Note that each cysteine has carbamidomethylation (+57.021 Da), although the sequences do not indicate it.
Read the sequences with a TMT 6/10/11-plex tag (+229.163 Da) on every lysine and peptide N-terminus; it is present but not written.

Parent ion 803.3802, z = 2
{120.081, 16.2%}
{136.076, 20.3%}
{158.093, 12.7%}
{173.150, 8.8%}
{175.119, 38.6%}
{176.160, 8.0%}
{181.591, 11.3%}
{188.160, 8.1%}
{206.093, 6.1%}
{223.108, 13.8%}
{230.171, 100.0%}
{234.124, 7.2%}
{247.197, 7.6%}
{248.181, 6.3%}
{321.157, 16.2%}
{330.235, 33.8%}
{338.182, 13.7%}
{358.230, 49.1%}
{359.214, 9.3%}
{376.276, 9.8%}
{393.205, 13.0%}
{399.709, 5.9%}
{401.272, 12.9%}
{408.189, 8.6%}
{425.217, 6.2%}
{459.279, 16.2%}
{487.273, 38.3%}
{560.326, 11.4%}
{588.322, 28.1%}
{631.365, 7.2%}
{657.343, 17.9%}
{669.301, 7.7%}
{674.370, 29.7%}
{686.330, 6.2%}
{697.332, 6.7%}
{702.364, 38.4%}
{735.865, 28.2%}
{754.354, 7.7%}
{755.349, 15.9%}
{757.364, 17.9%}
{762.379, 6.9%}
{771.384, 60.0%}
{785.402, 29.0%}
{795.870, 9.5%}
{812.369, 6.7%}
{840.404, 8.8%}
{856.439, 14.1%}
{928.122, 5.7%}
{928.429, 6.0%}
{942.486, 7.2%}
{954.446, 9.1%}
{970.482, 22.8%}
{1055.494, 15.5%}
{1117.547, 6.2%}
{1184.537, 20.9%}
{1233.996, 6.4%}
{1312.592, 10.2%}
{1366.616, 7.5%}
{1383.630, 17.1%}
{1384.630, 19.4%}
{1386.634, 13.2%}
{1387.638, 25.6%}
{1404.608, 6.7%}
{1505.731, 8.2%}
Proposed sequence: QETNM[Oxidation]ANFSYR (confidence 99%)
Theoretical neutral mass: 1604.7456 Da
Precursor error: +0.2 ppm
Backbone bonds with an ion: 9 of 10
Protein match: Ras association (RalGDS/AF-6) and pleckstrin homology domains 1 (Raph1, A0A8I6A272)
Location: 58-68
Organism: Rattus norvegicus
Observed mass: 1604.746 Da
Order taken from the database: N7-F8
Marked peaks:
120.081 → imm(F)
136.076 → imm(Y)
158.093 → y1-17
175.119 → y1
230.171 → cleaved tag
321.157 → y2-17
330.235 → a1
338.182 → y2
358.230 → b1
408.189 → y3-17
425.217 → y3
459.279 → a2
487.273 → b2
560.326 → a3
588.322 → b3
669.301 → y5-17
674.370 → a4
686.330 → y5
702.364 → b4
757.364 → y6
771.384 → prec-64^2+
785.402 → b5-64
840.404 → y7-64
856.439 → b6-64
954.446 → y8-64
970.482 → b7-64
1055.494 → y9-64
1117.547 → b8-64
1184.537 → y10-64

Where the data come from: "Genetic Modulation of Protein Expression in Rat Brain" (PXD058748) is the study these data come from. The sample under study is from Rattus norvegicus. Sample conditions: material: whole brain. Digest: trypsin. Instrument: Orbitrap Fusion (fragmentation by HCD).